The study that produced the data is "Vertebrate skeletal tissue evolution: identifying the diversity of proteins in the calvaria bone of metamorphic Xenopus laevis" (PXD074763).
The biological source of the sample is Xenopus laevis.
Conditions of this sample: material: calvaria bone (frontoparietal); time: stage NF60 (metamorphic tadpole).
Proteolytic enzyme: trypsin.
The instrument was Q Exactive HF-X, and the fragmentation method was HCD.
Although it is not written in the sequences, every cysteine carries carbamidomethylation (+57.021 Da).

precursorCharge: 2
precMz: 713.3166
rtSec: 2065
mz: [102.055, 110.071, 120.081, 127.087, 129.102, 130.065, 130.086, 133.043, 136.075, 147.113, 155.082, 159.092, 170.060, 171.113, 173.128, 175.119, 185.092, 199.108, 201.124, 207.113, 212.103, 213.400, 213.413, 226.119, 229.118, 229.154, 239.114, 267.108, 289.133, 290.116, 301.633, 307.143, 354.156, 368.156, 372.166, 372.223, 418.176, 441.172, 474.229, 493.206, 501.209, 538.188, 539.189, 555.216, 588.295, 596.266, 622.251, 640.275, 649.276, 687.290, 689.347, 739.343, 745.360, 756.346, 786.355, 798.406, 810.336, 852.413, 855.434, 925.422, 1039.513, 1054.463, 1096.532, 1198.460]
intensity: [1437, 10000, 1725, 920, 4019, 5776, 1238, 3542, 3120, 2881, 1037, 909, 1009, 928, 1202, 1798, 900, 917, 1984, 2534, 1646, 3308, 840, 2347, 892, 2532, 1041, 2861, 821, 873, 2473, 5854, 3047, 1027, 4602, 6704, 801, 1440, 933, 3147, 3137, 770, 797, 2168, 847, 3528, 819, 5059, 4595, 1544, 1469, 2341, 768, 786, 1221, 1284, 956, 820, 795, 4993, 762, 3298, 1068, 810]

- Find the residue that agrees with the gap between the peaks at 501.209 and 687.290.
  Between the peaks lies a gap of 186.081, matching tryptophan (W), for which the residue mass is 186.079.

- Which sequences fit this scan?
  SFHEWVFGECK (very high, 99%)

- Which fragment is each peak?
  102.055 = imm E, 110.071 = imm H, 120.081 = imm F, 129.102 = y_1-H2O+, 130.086 = y_1-NH3+, 133.043 = imm C(cam), 147.113 = y_1+, 159.092 = imm W, 207.113 = a_2+, 239.114 = internal HE-CO, 267.108 = internal HE, 289.133 = y_2-H2O+, 290.116 = y_2-NH3+, 307.143 = y_2+, 354.156 = b_3-H2O+, 372.166 = b_3+, 418.176 = y_3-H2O+, 493.206 = y_4+, 501.209 = b_4+, 596.266 = y_9++, 640.275 = y_5+, 687.290 = b_5+, 739.343 = y_6+, 786.355 = b_6+, 925.422 = y_7+, 1054.463 = y_8+

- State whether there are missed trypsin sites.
  There are none.

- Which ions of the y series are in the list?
  y1, y2, y4, y5, y6, y7, y8 and y9.

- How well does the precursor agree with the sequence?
  A theoretical m/z of 713.3164 puts the error at +0.2 ppm.